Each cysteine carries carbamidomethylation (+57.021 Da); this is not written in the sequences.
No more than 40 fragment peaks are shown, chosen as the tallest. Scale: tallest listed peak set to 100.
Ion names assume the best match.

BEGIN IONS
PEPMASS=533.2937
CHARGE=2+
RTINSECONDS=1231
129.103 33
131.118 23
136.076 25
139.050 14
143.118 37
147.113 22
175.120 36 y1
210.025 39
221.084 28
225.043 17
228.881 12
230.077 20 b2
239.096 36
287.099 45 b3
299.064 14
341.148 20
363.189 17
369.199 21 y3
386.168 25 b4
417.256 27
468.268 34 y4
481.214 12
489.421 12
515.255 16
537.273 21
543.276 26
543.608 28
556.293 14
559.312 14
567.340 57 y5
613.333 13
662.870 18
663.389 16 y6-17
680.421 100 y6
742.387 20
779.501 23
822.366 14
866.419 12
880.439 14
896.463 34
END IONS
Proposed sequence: DNGVIVVGHR
Certainty: firm, 99%
Alternatives: none
Modifications: none | Formula: C45H76N16O14 | Theoretical neutral mass: 1064.5727 Da | Error: +0.1 ppm | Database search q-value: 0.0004 | Measured neutral mass: 1064.573 Da | Residues the ladder does not order: D1-N2, G8-H9

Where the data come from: The protein sample was treated with trypsin for digestion. Run on LTQ Orbitrap Elite, fragmented with HCD.